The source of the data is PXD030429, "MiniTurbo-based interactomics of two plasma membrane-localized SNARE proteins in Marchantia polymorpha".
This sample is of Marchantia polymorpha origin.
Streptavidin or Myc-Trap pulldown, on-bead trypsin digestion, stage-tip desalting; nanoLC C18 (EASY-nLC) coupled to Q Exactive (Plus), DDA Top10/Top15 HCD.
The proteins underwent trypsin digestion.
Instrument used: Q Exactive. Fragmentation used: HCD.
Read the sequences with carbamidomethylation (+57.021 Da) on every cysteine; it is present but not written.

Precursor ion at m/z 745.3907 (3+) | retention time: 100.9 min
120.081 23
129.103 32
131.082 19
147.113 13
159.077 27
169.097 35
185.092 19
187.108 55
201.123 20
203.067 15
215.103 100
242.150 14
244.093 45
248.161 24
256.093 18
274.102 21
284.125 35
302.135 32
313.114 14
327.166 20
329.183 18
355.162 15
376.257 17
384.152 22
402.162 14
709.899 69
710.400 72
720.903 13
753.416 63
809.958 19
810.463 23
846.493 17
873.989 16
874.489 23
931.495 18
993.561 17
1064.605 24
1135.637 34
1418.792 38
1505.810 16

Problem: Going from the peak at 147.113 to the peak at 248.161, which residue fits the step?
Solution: Here the gap is 101.048, a match for threonine (T) with its residue mass of 101.048.

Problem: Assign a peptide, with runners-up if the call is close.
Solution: VDSADGAISPSVAAFDELLKTK
Probability: 0.99
Close rivals: -

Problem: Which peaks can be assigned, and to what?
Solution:
120.081 Imm-F
129.103 y1-H2O
131.082 int. SA-CO
147.113 y1
159.077 int. SA
185.092 int. SP
187.108 a2
201.123 int. IS
203.067 int. DS
215.103 b2
242.150 int. GAI
244.093 int. ADG
248.161 y2
256.093 int. DSA-H2O
274.102 int. DSA
284.125 b3-H2O
302.135 b3
329.183 int. GAIS
355.162 b4-H2O
376.257 y3
709.899 y13++
710.400 y13++ iso1
753.416 y14++
809.958 y15++
810.463 y15++ iso1
846.493 y7
873.989 y17++
874.489 y17++ iso1
931.495 y18++
993.561 y8
1064.605 y9
1135.637 y10
1418.792 y13
1505.810 y14